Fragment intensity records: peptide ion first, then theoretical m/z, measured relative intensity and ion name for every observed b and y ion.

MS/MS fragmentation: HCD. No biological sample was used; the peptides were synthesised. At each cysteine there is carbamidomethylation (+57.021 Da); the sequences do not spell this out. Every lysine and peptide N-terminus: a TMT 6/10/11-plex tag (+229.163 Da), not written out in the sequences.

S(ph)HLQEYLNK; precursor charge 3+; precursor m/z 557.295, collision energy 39
    {267.617, 17} [b2++]
    {324.159, 9} [b3++]
    {376.276, 42} [y1]
    {388.189, 53} [b4++]
    {397.169, 9} [b1]
    {452.710, 42} [b5++]
    {490.319, 100} [y2]
    {534.227, 17} [b2]
    {603.403, 50} [y3]
    {647.312, 27} [b3]
    {766.466, 21} [y4]
    {775.370, 3} [b4]
    {895.509, 11} [y5]
    {904.413, 4} [b5]
    {1023.567, 1} [y6]

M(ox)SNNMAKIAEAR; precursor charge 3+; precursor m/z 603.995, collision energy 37
    {175.119, 44} [y1]
    {246.156, 100} [y2]
    {377.206, 4} [b1]
    {446.236, 7} [y4]
    {458.793, 3} [y6++]
    {494.311, 7} [y7++]
    {559.320, 20} [y5]
    {559.831, 6} [y8++]
    {616.853, 5} [y9++]
    {626.333, 11} [b7++]
    {673.874, 40} [y10++]
    {682.875, 5} [b8++]
    {692.323, 8} [b4]
    {717.390, 38} [y11++]
    {718.394, 14} [b9++]
    {782.915, 15} [b10++]
    {818.434, 5} [b11++]
    {916.578, 3} [y6]
    {987.615, 5} [y7]
    {1118.655, 2} [y8]

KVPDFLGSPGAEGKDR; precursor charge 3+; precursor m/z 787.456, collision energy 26
    {175.119, 76} [y1]
    {294.218, 4} [b1++]
    {343.752, 16} [b2++]
    {352.716, 33} [y4++]
    {449.792, 94} [b4++]
    {523.326, 22} [b5++]
    {529.793, 51} [y8++]
    {573.309, 11} [y9++]
    {579.868, 32} [b6++]
    {587.428, 18} [b1]
    {601.820, 15} [y10++]
    {608.379, 23} [b7++]
    {651.895, 55} [b8++]
    {658.362, 5} [y11++]
    {686.497, 20} [b2]
    {704.425, 11} [y4]
    {731.896, 100} [y12++]
    {764.450, 14} [b11++]
    {828.972, 7} [b12++]
    {837.936, 34} [y14++]
    {887.470, 15} [y15++]
    {898.576, 62} [b4]
    {961.526, 8} [y7]
    {1045.645, 4} [b5]
    {1058.579, 39} [y8]
    {1093.625, 68} [b15++]
    {1145.611, 4} [y9]
    {1202.633, 19} [y10]
    {1215.750, 6} [b7]
    {1302.782, 9} [b8]
    {1462.785, 17} [y12]
    {1656.936, 4} [b12]
    {1674.865, 4} [y14]

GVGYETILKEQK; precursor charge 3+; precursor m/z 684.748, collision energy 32
    {287.192, 27} [b1]
    {376.276, 42} [y1]
    {386.260, 42} [b2]
    {443.282, 13} [b3]
    {495.821, 48} [y4++]
    {504.334, 58} [y2]
    {552.363, 53} [y5++]
    {606.345, 22} [b4]
    {608.905, 23} [y6++]
    {633.377, 68} [y3]
    {659.429, 66} [y7++]
    {710.434, 93} [b9++]
    {723.950, 27} [y8++]
    {735.387, 49} [b5]
    {774.956, 90} [b10++]
    {805.482, 18} [y9++]
    {833.993, 100} [y10++]
    {836.435, 33} [b6]
    {838.985, 49} [b11++]
    {883.527, 26} [y11++]
    {990.635, 34} [y4]
    {1062.603, 18} [b8]
    {1103.719, 24} [y5]
    {1216.803, 5} [y6]
    {1317.851, 5} [y7]

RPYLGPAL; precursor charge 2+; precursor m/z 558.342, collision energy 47
    {132.102, 34} [y1]
    {203.139, 36} [y2]
    {300.192, 70} [y3]
    {357.213, 25} [y4]
    {380.239, 26} [b4++]
    {386.271, 100} [b1]
    {408.750, 100} [b5++]
    {457.276, 54} [b6++]
    {470.297, 5} [y5]
    {483.324, 15} [b2]
    {492.795, 7} [b7++]
    {646.387, 32} [b3]
    {730.413, 6} [y7]
    {759.471, 16} [b4]
    {816.493, 46} [b5]
    {913.546, 3} [b6]